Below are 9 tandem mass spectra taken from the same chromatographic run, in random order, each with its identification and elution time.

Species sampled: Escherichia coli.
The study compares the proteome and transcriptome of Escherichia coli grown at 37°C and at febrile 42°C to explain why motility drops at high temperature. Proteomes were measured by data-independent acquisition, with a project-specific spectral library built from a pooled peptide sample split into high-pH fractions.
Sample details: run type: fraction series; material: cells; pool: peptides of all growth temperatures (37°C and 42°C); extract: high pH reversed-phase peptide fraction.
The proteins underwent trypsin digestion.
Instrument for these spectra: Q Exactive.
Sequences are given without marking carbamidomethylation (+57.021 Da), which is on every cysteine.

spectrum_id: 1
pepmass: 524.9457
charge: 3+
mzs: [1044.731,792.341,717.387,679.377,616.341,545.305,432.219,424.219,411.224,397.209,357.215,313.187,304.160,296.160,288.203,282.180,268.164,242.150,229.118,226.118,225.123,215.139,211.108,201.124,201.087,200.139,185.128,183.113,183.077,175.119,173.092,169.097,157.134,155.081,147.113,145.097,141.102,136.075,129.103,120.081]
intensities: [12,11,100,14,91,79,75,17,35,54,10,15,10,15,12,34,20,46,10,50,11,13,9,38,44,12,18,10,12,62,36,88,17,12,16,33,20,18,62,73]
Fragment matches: y(6) 717.387, y(5) 616.341, y(4) 545.305, y(3) 432.219, y(1) 175.119, internal-LQ 242.150, b(2) 201.087, internal-SL 201.124, a(2) 173.092, internal-AL 185.128, b(4)-H2O 424.219, internal-AL-CO 157.134, b(3)-H2O 296.160, internal-ALQ 313.187, internal-LT 215.139, b(2)-H2O 183.077, y(2) 304.160, internal-SL-H2O 183.113
Peptide matches:
  EALQVDSLTAIQER (confidence 99%)
RT (min): 52.8

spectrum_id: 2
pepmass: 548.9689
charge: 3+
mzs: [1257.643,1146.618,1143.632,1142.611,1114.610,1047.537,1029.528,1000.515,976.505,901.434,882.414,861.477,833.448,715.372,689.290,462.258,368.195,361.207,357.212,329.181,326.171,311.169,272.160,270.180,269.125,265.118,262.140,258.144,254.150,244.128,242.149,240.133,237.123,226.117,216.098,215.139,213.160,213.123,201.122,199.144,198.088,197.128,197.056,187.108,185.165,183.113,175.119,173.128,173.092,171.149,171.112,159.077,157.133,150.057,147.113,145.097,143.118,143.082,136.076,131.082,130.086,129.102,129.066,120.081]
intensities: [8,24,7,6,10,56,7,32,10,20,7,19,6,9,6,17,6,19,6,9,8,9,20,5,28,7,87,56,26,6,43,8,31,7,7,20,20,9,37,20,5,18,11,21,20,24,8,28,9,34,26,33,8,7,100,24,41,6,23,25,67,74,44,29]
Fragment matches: y(1) 147.113, y(2) 262.140, y(1)-H2O 129.102, y(1)-NH3 130.086, y(10) 1047.537, internal-SAV 258.144, b(2) 129.066, b(3) 242.149, y(11) 1146.618, y(5)-H2O^2 272.160, y(8) 861.477, y(3) 361.207, y(4) 462.258, y(9) 976.505, b(4) 329.181, b(4)-H2O 311.169, internal-SAV-H2O 240.133, y(10)-H2O 1029.528, y(2)-H2O 244.128, internal-SAVV 357.212, internal-AVV 270.180
Peptide matches:
  GALSAVVADSRGVTVDK (confidence 99%)
RT (min): 37.8

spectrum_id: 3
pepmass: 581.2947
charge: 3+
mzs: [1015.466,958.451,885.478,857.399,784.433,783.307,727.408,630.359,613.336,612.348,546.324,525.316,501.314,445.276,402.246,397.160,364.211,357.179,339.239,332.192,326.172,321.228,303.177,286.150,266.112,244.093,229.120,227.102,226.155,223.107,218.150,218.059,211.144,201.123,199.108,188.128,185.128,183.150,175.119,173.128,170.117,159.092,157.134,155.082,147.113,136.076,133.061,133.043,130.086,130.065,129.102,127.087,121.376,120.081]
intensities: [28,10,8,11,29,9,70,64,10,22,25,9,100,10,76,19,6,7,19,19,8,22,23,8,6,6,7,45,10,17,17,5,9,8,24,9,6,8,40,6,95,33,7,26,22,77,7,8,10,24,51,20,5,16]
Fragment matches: y(4) 501.314, y(3) 402.246, y(6) 727.408, y(5) 630.359, internal-PE 227.102, y(1) 175.119, immonium W 159.092, y(7) 784.433, b(9) 1015.466, internal-GP 155.082, internal-PE-CO 199.108, y(2) 303.177, y(5)-H2O 612.348, b(3)-H2O 321.228, internal-GP-CO 127.087, b(3) 339.239, b(7) 857.399, b(8) 958.451, y(5)-NH3 613.336, b(2) 226.155, internal-PL 211.144, b(4) 525.316, internal-PEV 326.172, y(8) 885.478, y(2)-NH3 286.150, internal-EV-CO 201.123, internal-PL-CO 183.150, immonium C(cam) 133.043, internal-EV 229.120, y(6)^2 364.211, internal-CG 218.059
Peptide matches:
  KPLWCGDTGPEVVQR (confidence 99%)
RT (min): 39.2

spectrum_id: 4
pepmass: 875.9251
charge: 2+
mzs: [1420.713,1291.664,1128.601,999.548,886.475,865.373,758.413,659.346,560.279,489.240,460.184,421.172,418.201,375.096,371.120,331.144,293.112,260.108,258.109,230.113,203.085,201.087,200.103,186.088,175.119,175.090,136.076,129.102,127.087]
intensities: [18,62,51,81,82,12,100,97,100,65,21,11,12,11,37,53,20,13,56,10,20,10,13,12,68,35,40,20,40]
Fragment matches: y(5) 560.279, y(7) 758.413, y(6) 659.346, y(8) 886.475, y(9) 999.548, y(1) 175.119, y(4) 489.240, y(11) 1291.664, internal-QE 258.109, b(3) 331.144, y(10) 1128.601, immonium Y 136.076, a(2) 175.090, b(4) 460.184, b(2) 203.085, internal-EY 293.112, y(12) 1420.713, internal-MQ 260.108, internal-AQ 200.103, b(7) 865.373, y(3) 418.201, internal-QEY 421.172, internal-QE-CO 230.113
Peptide matches:
  AMQEYELQVVAAQDR (confidence 99%)
RT (min): 50.1

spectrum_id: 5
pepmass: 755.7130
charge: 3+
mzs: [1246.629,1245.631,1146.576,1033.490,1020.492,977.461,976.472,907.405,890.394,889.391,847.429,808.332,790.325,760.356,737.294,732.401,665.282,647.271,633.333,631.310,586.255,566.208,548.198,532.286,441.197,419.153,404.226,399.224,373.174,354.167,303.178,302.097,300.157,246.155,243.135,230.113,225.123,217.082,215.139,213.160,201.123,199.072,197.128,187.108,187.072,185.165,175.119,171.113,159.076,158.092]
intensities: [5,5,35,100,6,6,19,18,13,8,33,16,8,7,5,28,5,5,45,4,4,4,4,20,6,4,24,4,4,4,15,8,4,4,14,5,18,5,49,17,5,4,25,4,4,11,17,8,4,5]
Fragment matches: y(10) 1033.490, a(2) 215.139, y(6) 633.333, y(11) 1146.576, y(8) 847.429, y(7) 732.401, y(4) 404.226, y(5) 532.286, y(9) 976.472, b(2)-H2O 225.123, b(8) 907.405, y(1) 175.119, internal-VL 213.160, b(7) 808.332, y(3) 303.178, b(2) 243.135, internal-VL-CO 185.165, b(7)-H2O 790.325, internal-GED 302.097, b(8)-H2O 889.391, internal-AV 171.113, b(9) 1020.492, b(4)-H2O 441.197, b(6) 737.294, internal-VT 201.123, y(12)+i 1246.629, y(12) 1245.631, internal-TQ 230.113, internal-ES 217.082, y(1)-NH3 158.092, internal-LGE 300.157, internal-DAVL 399.224, internal-DA 187.072, y(2) 246.155, internal-ES-H2O 199.072, internal-TG 159.076, b(3)-H2O 354.167
Peptide matches:
  EIESYDAVLVLGEDVTQTGAR (confidence 99%)
RT (min): 74.6

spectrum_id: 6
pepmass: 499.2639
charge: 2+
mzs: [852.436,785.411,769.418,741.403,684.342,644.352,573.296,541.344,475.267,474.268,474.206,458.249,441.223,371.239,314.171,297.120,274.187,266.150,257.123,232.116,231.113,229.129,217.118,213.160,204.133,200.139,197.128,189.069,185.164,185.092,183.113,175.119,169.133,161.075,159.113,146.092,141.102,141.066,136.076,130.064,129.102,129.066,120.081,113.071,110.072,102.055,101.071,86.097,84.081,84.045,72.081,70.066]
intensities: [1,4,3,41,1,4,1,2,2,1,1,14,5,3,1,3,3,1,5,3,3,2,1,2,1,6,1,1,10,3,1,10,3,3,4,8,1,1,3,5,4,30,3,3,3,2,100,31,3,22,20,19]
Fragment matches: a(2) 101.071, y(6) 741.403, b(2) 129.066, immonium Q-NH3 84.045, immonium V 72.081, immonium P 70.066, y(3) 458.249, y(1) 175.119, y(3)-NH3 441.223, b(3) 257.123, y(5) 644.352, internal-VP-CO 169.133, internal-PS 185.092, a(3) 229.129, internal-VP 197.128, y(7)-NH3 852.436
Peptide matches:
  GAQPSVPWR (confidence 99%)
RT (min): 35.2

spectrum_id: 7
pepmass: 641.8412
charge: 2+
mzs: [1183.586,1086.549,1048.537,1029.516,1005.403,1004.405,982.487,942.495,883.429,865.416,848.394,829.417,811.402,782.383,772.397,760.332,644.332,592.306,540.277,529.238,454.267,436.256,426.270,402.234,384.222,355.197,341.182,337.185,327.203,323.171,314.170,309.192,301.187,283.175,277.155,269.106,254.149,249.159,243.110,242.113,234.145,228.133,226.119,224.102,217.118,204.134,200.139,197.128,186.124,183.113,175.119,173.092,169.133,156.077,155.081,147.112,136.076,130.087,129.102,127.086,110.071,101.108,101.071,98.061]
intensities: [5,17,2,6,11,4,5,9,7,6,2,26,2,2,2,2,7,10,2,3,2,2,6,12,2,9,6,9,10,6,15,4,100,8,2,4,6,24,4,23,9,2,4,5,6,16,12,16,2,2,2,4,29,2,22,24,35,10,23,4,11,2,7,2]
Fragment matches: y(3) 301.187, a(2) 169.133, y(8) 829.417, y(1) 147.112, y(1)-H2O 129.102, internal-PGS 242.113, internal-PG 155.081, y(11) 1086.549, b(2) 197.128, y(2) 204.134, y(4) 402.234, y(12)^2 592.306, y(1)-NH3 130.087, internal-PGSI 355.197, y(9) 942.495, y(3)-H2O 283.175, y(6) 644.332, immonium Q 101.071, b(4) 341.182, a(5) 426.270, b(3) 254.149, b(4)-H2O 323.171, b(10) 982.487, internal-PGS-H2O 224.102, internal-QN 243.110, internal-PG-CO 127.086, y(7) 772.397, b(5) 454.267, y(4)-H2O 384.222, b(5)-H2O 436.256, y(8)-H2O 811.402, immonium K 101.108, internal-PGSIGQ 540.277, y(2)-H2O 186.124
Peptide matches:
  VPGSIGQNQTPGK (confidence 99%)
RT (min): 18.9

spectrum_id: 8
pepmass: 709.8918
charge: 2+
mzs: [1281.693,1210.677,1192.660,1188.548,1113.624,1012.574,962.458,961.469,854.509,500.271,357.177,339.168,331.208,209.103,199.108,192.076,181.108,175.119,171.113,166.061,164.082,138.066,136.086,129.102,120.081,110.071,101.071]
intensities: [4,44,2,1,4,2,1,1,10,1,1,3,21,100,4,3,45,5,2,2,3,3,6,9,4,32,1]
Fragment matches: b(2) 209.103, a(2) 181.108, y(12) 1210.677, immonium H 110.071, y(3) 331.208, y(8) 854.509, y(1) 175.119, internal-PT 199.108, y(11) 1113.624, internal-PT-CO 171.113, y(10) 1012.574, y(12)-H2O 1192.660, internal-PTGT 357.177
Peptide matches:
  HAPTGTPVLVDGVR (confidence 99%)
RT (min): 33.8

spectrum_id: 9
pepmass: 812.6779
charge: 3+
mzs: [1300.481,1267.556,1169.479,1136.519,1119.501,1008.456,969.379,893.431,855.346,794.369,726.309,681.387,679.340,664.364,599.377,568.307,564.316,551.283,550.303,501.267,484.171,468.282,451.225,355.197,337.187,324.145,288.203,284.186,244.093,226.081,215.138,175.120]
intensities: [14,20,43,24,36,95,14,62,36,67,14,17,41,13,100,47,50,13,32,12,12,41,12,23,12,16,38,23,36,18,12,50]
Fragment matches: y(8) 1008.456, y(6) 794.369, y(7) 893.431, y(1) 175.120, y(4) 564.316, b(9) 1169.479, y(5) 679.340, y(2) 288.203, y(9)-NH3 1119.501, internal-EN 244.093, b(6) 855.346, y(9) 1136.519, y(10) 1267.556, internal-EN-H2O 226.081, b(2) 324.145, b(5) 726.309, b(7) 969.379, b(3) 484.171
Peptide matches:
  WHCLEENEAMQDVDDFELR (confidence 99%)
RT (min): 62.7